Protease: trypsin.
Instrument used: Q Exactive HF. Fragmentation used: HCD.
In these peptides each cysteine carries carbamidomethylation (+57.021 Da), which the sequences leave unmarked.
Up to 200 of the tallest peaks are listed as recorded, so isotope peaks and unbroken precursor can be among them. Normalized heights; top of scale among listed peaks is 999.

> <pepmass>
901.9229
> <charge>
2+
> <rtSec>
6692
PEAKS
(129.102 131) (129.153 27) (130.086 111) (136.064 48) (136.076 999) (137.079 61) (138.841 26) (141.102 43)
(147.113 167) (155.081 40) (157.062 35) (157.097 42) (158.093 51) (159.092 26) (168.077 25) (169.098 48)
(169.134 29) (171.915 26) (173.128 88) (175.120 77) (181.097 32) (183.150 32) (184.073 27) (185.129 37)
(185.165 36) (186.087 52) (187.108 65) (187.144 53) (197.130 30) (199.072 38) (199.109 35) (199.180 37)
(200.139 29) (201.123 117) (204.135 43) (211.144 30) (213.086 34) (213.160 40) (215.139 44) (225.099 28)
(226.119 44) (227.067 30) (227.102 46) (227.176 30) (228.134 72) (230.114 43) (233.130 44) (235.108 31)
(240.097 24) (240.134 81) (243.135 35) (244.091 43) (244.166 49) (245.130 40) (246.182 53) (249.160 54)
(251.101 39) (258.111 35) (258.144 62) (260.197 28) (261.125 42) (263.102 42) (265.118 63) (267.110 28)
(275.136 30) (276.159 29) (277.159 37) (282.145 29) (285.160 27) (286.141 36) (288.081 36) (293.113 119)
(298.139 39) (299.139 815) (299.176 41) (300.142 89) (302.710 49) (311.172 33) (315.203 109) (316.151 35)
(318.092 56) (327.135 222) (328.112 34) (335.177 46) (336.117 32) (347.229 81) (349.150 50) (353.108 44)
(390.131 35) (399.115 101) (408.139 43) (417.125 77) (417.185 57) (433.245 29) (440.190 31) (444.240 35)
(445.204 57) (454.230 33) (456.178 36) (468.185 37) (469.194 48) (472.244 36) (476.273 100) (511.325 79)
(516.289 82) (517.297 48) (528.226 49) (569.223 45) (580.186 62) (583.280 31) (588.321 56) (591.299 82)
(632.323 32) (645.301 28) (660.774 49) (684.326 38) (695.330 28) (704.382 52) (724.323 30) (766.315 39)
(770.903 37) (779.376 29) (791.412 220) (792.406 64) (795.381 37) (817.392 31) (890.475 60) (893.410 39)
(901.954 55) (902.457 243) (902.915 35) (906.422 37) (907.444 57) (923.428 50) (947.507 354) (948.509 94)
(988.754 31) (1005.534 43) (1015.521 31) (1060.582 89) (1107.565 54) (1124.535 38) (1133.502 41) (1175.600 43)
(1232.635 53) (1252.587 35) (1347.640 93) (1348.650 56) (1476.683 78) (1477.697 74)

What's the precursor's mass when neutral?
Neutral mass: 1801.831 Da; formula: (m/z − 1.00728) × 2.

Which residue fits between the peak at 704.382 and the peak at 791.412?
A residue mass of 87.032, that of serine (S), matches the observed gap of 87.030.

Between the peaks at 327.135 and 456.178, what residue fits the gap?
Gap 129.043: glutamate (E), residue mass 129.043.

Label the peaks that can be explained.
136.076	Y immonium
299.139	a2
947.507	y9
327.135	b2
791.412	y7
147.113	y1
129.102	y1-H2O
293.113	int(YE)
201.123	int(SL)
130.086	y1-NH3
476.273	y4
948.509	y9 isotope
300.142	a2 isotope
1060.582	y10
173.128	int(SL-CO)
591.299	y5
347.229	y3
417.125	int(EDGD)
187.108	int(VS)
265.118	int(YE-CO)
137.079	Y immonium isotope
890.475	y8
588.321	y11(2+)
1232.635	y12
246.182	y2
704.382	y6
169.098	int(VS-H2O)
408.139	int(YED)
1175.600	y11
157.097	int(GV)
298.139	int(SLD-H2O)
893.410	precursor-NH3(2+)
288.081	int(DGD)
456.178	b3
286.141	int(GDI)
390.131	int(YED-H2O)
316.151	int(SLD)

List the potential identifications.
  YYEDGDIGVSLDETVK, probability 99%

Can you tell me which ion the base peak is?
The peak at m/z 136.076 comes from Y immonium, that is, the immonium ion of tyrosine.

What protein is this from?
Glycine cleavage system P protein (gldc-1, Q21962, Caenorhabditis elegans), residues 436 to 451.

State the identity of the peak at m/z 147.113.
Peak at m/z 147.113, assigned y1: the last residue (K), charge 1+.

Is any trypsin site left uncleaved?
Zero.